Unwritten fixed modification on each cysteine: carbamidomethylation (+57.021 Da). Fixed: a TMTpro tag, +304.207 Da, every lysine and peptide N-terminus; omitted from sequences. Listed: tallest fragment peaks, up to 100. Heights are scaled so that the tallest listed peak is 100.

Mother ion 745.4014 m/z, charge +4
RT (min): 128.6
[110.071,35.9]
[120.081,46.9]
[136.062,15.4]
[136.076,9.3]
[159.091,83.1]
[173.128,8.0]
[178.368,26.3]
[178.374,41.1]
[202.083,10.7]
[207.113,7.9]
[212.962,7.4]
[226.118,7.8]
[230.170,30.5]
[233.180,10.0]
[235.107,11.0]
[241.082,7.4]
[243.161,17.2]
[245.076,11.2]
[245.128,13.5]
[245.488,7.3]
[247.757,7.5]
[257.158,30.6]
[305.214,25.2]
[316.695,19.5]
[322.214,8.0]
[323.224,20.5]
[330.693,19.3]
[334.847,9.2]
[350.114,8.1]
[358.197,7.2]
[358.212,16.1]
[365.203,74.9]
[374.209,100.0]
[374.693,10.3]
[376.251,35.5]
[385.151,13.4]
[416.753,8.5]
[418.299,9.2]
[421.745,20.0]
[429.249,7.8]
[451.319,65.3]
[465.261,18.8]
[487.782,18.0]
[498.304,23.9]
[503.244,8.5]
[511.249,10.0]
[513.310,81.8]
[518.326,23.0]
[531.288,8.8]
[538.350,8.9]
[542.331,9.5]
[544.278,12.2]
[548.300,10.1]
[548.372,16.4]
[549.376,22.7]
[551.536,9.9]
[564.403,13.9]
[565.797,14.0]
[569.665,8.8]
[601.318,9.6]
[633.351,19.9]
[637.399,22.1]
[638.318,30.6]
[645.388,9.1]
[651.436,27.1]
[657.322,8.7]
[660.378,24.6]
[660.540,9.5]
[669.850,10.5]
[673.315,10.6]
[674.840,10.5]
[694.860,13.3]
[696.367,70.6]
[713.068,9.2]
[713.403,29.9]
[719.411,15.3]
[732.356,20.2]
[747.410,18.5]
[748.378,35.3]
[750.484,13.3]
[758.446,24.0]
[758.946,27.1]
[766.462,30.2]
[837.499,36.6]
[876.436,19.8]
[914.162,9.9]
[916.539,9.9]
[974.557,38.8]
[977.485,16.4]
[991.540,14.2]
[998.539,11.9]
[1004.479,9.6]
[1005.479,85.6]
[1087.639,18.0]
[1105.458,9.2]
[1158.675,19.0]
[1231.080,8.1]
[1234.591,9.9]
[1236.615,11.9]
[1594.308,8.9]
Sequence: AHFSISNSAEDPFIAIHADSKL
Confidence: 99%
Molecular formula: C122[13C]14H210N30[15N]4O40
Bonds covered: 14 of 21
Peak annotations: 564.403 is y2, 651.436 is y3, 766.462 is y4, 837.499 is y5, 974.557 is y6, 487.782 is y6^2, 1087.639 is y7, 1158.675 is y8, 758.446 is y11^2, 376.251 is b1, 513.310 is b2, 257.158 is b2^2, 660.378 is b3, 330.693 is b3^2, 747.410 is b4, 374.209 is b4^2, 531.288 is b7^2, 674.840 is b10^2, 732.356 is b11^2, 365.203 is b4-H2O^2, 421.745 is b5-H2O^2, 465.261 is b6-H2O^2, 565.797 is b8-H2O^2, 601.318 is b9-H2O^2, 719.411 is a4, 358.212 is int PFI, 429.249 is int PFIA, 542.331 is int PFIAI, 110.071 is immonium H, 120.081 is immonium F, 305.214 is whole tag, 758.946 is y11^2 isotope

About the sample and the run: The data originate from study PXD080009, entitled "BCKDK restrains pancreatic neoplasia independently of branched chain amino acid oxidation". The specimen is from Mus musculus. Mouse pancreas tissue from a KRAS G12D PanIN model was analysed to study the role of BCKDK and BCKDH complex loss in pancreatic neoplasia. Phosphopeptides were enriched and quantified with TMT 16-plex labelling. The sample: material: pancreas tissue; extract: phosphopeptide enrichment (Fe-NTA). enzyme=trypsin. Instrument and fragmentation method: Orbitrap Fusion Lumos, HCD.